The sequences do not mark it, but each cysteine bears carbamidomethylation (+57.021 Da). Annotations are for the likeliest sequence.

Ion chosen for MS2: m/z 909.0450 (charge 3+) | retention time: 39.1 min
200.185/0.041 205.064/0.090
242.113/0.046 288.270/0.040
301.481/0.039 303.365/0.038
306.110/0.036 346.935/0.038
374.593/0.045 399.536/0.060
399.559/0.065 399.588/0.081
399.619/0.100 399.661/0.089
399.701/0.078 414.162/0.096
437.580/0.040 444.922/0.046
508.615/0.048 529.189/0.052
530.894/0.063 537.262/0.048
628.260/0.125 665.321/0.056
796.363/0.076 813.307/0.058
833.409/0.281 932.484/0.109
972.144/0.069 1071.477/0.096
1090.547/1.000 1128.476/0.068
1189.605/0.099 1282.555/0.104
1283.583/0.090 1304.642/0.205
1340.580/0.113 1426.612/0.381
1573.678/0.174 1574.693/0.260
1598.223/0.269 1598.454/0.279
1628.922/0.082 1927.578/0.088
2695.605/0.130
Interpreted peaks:
y5+ 537.26
y6+ 665.32
y7+ 796.36
y10+ 1071.48
y12+ 1282.56
y14+ 1426.61
y15+ 1573.68
b2+ 205.06
b3+ 306.11
y22-NH3++ 1128.48
b3-CH4SO+ 242.11
y15+ iso1 1574.69
Peptide: M[Oxidation]GTM[Oxidation]SSFGPSHFSGPNSSTMQTSSSR
Match probability: 0.90
Next best: none found
Modifications: oxidation on M1 and oxidation on M4; Monoisotopic mass: 2724.1214 Da; Precursor error: -3.0 ppm; Backbone bonds with an ion: 9 of 25; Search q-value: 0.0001

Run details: Organism(s): Schistosoma mansoni. The sample: material: esophageal fragment of adult worm; time: adult, 45 days after mouse infection. The digestion used trypsin. The instrument used was Q Exactive HF.